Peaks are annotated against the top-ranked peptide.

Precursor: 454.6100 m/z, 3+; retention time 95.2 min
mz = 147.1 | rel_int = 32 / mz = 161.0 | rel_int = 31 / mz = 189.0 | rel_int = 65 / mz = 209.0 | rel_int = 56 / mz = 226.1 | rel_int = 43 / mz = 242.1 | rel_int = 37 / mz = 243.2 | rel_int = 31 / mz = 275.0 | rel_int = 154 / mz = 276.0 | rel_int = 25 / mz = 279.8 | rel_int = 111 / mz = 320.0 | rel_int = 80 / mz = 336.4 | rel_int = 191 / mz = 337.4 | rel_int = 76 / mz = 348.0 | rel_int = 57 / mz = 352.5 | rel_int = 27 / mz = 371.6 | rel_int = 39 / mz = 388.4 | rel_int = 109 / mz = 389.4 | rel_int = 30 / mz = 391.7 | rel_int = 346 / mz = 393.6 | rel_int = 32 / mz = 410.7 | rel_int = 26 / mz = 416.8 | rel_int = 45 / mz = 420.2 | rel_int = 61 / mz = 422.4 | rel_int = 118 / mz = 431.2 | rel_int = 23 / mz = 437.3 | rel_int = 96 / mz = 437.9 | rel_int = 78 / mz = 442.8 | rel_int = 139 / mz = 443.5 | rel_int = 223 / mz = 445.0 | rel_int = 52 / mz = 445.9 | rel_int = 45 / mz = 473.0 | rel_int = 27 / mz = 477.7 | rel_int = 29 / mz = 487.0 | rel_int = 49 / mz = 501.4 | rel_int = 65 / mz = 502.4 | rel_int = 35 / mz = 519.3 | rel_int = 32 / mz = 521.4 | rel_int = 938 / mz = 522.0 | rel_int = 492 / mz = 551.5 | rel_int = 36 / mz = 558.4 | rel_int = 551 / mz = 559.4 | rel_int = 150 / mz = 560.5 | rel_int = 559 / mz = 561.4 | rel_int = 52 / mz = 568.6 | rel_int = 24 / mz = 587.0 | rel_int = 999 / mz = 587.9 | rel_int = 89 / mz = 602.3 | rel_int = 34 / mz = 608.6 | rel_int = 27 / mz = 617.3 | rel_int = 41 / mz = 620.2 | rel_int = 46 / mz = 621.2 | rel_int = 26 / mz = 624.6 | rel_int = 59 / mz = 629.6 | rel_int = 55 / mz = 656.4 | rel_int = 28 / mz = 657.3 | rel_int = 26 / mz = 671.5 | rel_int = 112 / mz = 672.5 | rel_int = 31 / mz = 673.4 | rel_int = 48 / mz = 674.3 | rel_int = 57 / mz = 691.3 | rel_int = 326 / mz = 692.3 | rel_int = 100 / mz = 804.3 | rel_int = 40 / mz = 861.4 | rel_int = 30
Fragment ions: 147.1 = y1, 275.0 = y2, 388.4 = y3, 501.4 = y4, 558.4 = y5, 279.8 = y5++, 671.5 = y6, 336.4 = y6++, 560.5 = y10++, 624.6 = y11++, 519.3 = b4, 691.3 = b6, 861.4 = b8, 431.2 = b8++, 226.1 = b2-NH3, 602.3 = b5-H2O, 673.4 = b6-H2O, 422.4 = y8++ or b8-H2O++, 389.4 = y3 13C, 559.4 = y5 13C, 672.5 = y6 13C, 692.3 = b6 13C
Proposed sequence: NKFETAIGILKK
Certainty: 99%
Other candidates: nothing close
Molecular formula: C63H108N16O17 | Share of listed intensity explained: 38% | Cleavages seen: 9 of 11 | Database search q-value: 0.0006 | Measured neutral mass: 1360.808 Da | Order taken from the database: F3-E4, T5-A6

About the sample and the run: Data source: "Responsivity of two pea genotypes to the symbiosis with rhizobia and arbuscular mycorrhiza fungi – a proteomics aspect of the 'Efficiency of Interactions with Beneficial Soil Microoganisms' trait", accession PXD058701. The sample derives from Lathyrus oleraceus. Sample conditions: strain: k-3358 (low responsive); material: root; treatment: Rhizobium leguminosarum bv. viciae RCAM 1026 + arbuscular mycorrhizal fungi; time: 4 weeks growth; medium: non-sterile soil. Enzymatic digestion was performed using trypsin. Fragmentation by CID; spectra measured on LTQ Orbitrap. Low-resolution MS/MS; allow 0.5 m/z on fragment masses.